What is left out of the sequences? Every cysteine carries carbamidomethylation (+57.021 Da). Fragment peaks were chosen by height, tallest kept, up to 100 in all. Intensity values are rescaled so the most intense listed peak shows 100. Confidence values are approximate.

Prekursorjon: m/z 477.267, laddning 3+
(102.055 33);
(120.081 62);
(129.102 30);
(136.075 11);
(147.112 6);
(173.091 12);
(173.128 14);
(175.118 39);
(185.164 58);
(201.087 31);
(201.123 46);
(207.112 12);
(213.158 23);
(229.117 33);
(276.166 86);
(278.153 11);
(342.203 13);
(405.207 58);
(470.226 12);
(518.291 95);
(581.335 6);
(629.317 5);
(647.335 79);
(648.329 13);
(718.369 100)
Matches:
1) LVEVASIAELETR (confidence 0.99)
Chemical formula: C62H108N16O22; Explained intensity: 82%; Cleavages seen: 8 of 12; Measured neutral mass: 1428.779 Da; Order taken from the database: L1-V2, V4-I7
Peaks accounted for:
mz,ion
718.369,y6
518.291,y4
276.166,y2
647.335,y5
405.207,y3
185.164,a2
201.123,internal-SI
175.118,y1
102.055,Imm-E
229.117,internal-VE
201.087,internal-AE
213.158,b2
173.128,internal-SI-CO
342.203,b3
173.091,internal-AE-CO
629.317,y5-H2O

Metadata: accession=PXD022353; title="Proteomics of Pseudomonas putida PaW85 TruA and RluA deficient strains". The sample under study is from Pseudomonas putida KT2440. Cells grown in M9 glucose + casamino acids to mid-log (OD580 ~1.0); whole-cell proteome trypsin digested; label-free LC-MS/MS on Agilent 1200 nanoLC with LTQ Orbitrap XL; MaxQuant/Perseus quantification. Conditions of this sample: strain: PaW85 (KT2440 isogenic); material: whole cells; genotype: rluA deletion; medium: M9 glucose + casamino acids; time: mid-log phase. Proteins were digested with trypsin. Run on LTQ Orbitrap XL.